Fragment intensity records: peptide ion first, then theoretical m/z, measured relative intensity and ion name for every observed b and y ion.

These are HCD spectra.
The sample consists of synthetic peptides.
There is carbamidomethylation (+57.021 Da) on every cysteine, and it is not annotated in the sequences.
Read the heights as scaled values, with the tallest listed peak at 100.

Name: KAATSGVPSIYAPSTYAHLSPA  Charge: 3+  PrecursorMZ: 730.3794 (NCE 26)
<pre>
187.108/78.3 y2
274.140/9.0 y3
356.703/1.4 b8^2+
400.219/3.4 b9^2+
456.761/14.8 b10^2+
459.256/1.8 b5
516.278/3.4 b6
522.261/91.5 y10^2+
524.283/14.6 y5
538.293/25.0 b11^2+
557.780/14.7 y11^2+
573.811/13.8 b12^2+
595.320/4.3 y6
615.346/42.2 b7
622.338/1.6 b13^2+
639.312/3.4 y12^2+
712.399/2.5 b8
758.383/6.2 y7
787.896/4.5 y15^2+
799.431/21.1 b9
859.431/13.1 y8
901.957/5.3 b18^2+
912.515/78.1 b10
946.463/9.4 y9
958.499/4.4 b19^2+
1002.015/30.2 b20^2+
1043.516/100.0 y10
1075.578/17.7 b11
1114.553/12.5 y11
1146.615/34.6 b12
1277.616/6.2 y12
</pre>

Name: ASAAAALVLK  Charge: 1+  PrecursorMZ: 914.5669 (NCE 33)
<pre>
147.113/13.3 y1
159.076/1.7 b2
230.114/11.1 b3
260.197/24.8 y2
301.151/29.4 b4
359.265/28.0 y3
372.188/57.6 b5
443.225/100.0 b6
472.349/29.9 y4
543.386/16.7 y5
556.309/77.5 b7
614.424/9.2 y6
655.377/24.0 b8
685.461/3.9 y7
756.498/3.0 y8
768.461/3.7 b9
</pre>

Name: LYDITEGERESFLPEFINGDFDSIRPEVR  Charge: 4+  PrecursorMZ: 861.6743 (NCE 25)
<pre>
175.119/0.7 y1
274.187/4.6 y2
277.155/8.4 b2
392.182/15.3 b3
428.754/2.8 y7^2+
500.283/1.1 y4
505.266/2.4 b4
539.264/0.4 b9^2+
555.618/0.4 y14^3+
559.801/4.0 y9^2+
603.786/1.4 b10^2+
606.313/1.6 b5
617.315/0.8 y10^2+
630.983/65.2 y16^3+
645.826/6.1 y11^2+
647.302/5.1 b11^2+
668.678/8.9 y17^3+
702.847/16.2 y12^2+
720.836/11.4 b12^2+
735.356/1.2 b6
759.389/12.0 y13^2+
777.378/7.1 b13^2+
825.904/0.8 b14^2+
832.923/16.1 y14^2+
841.759/1.4 y21^3+
856.500/1.4 y7
884.773/1.3 y22^3+
890.425/1.4 b15^2+
897.444/6.7 y15^2+
903.780/7.8 y23^3+
921.420/0.5 b8
945.971/100.0 y16^2+
946.795/5.8 y24^3+
963.960/1.6 b16^2+
980.477/18.0 y25^3+
982.138/0.4 b25^3+
1002.513/5.3 y17^2+
1018.172/6.5 y26^3+
1020.502/0.6 b17^2+
1056.514/25.9 y27^3+
1057.503/27.3 b27^3+
1076.047/1.7 y18^2+
1077.521/0.8 b9
1077.523/0.8 b18^2+
1110.869/4.3 y28^3+
1118.595/0.5 y9
1119.563/0.6 y19^2+
1163.547/0.3 b20^2+
1184.084/0.5 y20^2+
1206.564/0.5 b10
1293.596/2.1 b11
1294.595/1.1 b22^2+
1440.664/8.3 b12
1526.754/0.6 y26^2+
1553.748/14.9 b13
1779.844/0.2 b15
</pre>

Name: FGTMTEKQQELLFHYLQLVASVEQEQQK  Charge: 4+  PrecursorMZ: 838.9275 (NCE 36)
<pre>
147.113/38.7 y1
205.097/21.2 b2
275.171/18.1 y2
306.145/45.8 b3
403.230/20.2 y3
532.273/31.5 y4
660.331/47.0 y5
789.374/100.0 y6
845.917/34.4 b14^2+
888.442/34.0 y7
923.429/11.8 b8
927.448/57.1 b15^2+
975.474/48.0 y8
983.990/51.3 b16^2+
1030.544/12.1 y17^2+
1046.511/61.1 y9
1048.020/87.4 b17^2+
1104.562/30.9 b18^2+
1145.580/16.6 y10
1189.614/14.6 b20^2+
1282.665/9.8 b22^2+
1293.614/13.4 b11
1553.767/12.8 b13
</pre>

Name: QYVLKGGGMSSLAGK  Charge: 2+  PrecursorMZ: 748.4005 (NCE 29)
<pre>
147.113/15.7 y1
204.134/25.0 y2
275.171/27.8 y3
292.129/51.7 b2
391.198/50.5 b3
496.763/15.5 y11^2+
504.282/4.3 b4
553.305/11.2 y12^2+
602.840/6.4 y13^2+
684.371/5.4 y14^2+
807.403/21.3 y9
864.424/100.0 y10
992.519/42.2 y11
1105.603/34.3 y12
</pre>

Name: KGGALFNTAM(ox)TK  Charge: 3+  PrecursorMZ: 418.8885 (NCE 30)
<pre>
147.113/24.4 y1
248.160/18.1 y2
314.182/28.6 b4
395.196/21.8 y3
427.266/100.0 b5
466.233/31.7 y4
567.281/23.1 y5
574.335/25.3 b6
681.324/15.5 y6
688.378/7.7 b7
</pre>

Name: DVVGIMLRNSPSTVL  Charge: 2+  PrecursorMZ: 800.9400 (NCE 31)
<pre>
132.102/7.2 y1
215.103/100.0 b2
231.170/25.8 y2
314.171/32.0 b3
332.218/3.1 y3
371.193/88.4 b4
484.277/32.9 b5
516.303/22.9 y5
543.292/13.0 b10^2+
591.819/3.8 b11^2+
603.335/3.7 y6
615.317/11.8 b6
635.335/2.7 b12^2+
728.401/6.0 b7
873.479/23.5 y8
884.502/17.8 b8
986.563/29.8 y9
998.545/11.3 b9
1085.577/65.7 b10
1117.603/63.5 y10
1230.688/11.8 y11
1269.662/14.8 b12
1287.709/44.1 y12
1370.710/21.8 b13
1386.777/9.0 y13
</pre>

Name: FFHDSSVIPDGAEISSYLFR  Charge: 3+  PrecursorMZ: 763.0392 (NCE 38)
<pre>
175.119/30.1 y1
295.144/14.7 b2
322.187/9.7 y2
432.203/15.8 b3
435.271/12.3 y3
547.230/12.1 b4
598.335/15.3 y4
634.262/14.1 b5
677.836/6.5 y12^2+
685.367/25.3 y5
721.294/20.3 b6
772.399/100.0 y6
820.362/30.2 b7
885.483/52.6 y7
933.446/29.2 b8
1014.525/26.6 y8
1085.563/11.3 y9
1142.584/21.8 y10
1257.611/23.7 y11
1354.664/23.5 y12
</pre>

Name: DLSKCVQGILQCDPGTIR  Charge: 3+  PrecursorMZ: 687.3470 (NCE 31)
<pre>
175.119/6.0 y1
229.118/6.7 b2
272.166/6.8 y5^2+
288.203/2.9 y2
316.150/1.1 b3
329.680/0.4 y6^2+
389.251/1.3 y3
409.695/1.2 y7^2+
416.205/2.3 b7^2+
444.245/1.2 b4
444.716/7.8 b8^2+
446.272/3.1 y4
473.724/2.3 y8^2+
501.258/2.0 b9^2+
530.266/3.6 y9^2+
543.325/100.0 y5
557.800/0.4 b10^2+
604.276/3.6 b5
658.352/11.7 y6
679.348/0.4 y12^2+
701.844/0.4 b12^2+
703.344/5.5 b6
818.383/32.1 y7
831.403/5.6 b7
888.424/23.5 b8
916.461/2.3 y16^2+
946.441/27.4 y8
1001.508/13.4 b9
1059.525/17.5 y9
1114.593/3.2 b10
1172.609/0.4 y10
1229.631/2.6 y11
1242.651/0.4 b11
</pre>

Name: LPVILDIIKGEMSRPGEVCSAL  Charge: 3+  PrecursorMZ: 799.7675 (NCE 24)
<pre>
132.102/100.0 y1
203.139/63.0 y2
211.144/95.3 b2
290.171/16.8 y3
310.213/83.1 b3
423.297/50.9 b4
450.202/25.3 y4
536.381/15.9 b5
651.408/27.6 b6
760.863/13.2 y14^2+
764.492/27.0 b7
783.458/51.7 b14^2+
832.387/30.9 y8
925.016/22.6 b17^2+
931.461/33.4 y17^2+
974.550/31.6 b18^2+
988.003/46.7 y18^2+
988.488/76.1 y9
1044.545/69.8 y19^2+
1054.566/26.9 b19^2+
1094.079/53.5 y20^2+
1098.082/38.8 b20^2+
1133.600/53.7 b21^2+
1142.606/36.3 y21^2+
1392.625/15.9 y13
</pre>

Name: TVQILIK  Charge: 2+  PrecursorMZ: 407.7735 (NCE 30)
<pre>
147.113/49.4 y1
201.123/46.4 b2
260.197/18.5 y2
329.182/6.4 b3
357.250/8.3 y6^2+
373.281/17.7 y3
486.365/20.1 y4
614.424/100.0 y5
713.492/12.3 y6
</pre>